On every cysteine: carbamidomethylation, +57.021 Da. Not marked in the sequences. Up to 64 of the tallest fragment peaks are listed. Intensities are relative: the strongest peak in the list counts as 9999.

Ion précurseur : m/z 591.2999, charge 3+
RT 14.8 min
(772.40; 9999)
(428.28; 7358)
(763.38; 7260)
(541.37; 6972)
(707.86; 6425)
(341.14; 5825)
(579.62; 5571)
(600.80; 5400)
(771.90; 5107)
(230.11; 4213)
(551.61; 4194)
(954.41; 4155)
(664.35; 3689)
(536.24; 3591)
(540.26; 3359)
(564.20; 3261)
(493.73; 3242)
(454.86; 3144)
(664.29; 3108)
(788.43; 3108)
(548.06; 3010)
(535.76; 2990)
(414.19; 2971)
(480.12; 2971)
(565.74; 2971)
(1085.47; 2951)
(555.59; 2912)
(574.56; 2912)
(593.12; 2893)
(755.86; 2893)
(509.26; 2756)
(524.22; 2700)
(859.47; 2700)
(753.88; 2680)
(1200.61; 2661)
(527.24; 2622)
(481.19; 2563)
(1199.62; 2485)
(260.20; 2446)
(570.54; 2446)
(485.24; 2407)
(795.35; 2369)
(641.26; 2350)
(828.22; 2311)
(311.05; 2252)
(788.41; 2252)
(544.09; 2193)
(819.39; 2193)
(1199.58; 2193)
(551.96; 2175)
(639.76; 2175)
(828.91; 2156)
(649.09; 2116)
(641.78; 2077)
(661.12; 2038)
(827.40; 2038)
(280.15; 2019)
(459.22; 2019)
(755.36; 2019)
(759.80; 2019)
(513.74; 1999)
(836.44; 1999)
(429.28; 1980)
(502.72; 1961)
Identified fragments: 428.28 (y4) | 763.38 (y14-NH3²⁺) | 541.37 (y5) | 707.86 (y13²⁺) | 341.14 (b3-NH3) | 771.90 (y14²⁺) | 664.35 (y12²⁺) | 664.29 (b12-NH3²⁺) | 788.43 (y7) | 859.47 (y8) | 527.24 (b10-H2O²⁺) | 1199.62 (y11) | 260.20 (y2) | 827.40 (y15-NH3²⁺)
Peptide matches:
1. TQQSKPQDASCLPALK	99%
Elemental formula: C74H126N22O26S
Calculated mass: 1770.8934 Da
Share of listed intensity explained: 30%
Backbone bonds with an ion: 9 of 15
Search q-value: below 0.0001
Order not fixed by the main ion series: T1-Q2, P6-D8, S10-C11, P13-A14, L15-K16

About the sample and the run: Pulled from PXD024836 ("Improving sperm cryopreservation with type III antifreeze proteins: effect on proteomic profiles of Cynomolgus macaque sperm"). Recorded for this sample: organism: Macaca fascicularis; material: sperm. Proteolysis: trypsin. Data were collected on timsTOF Pro.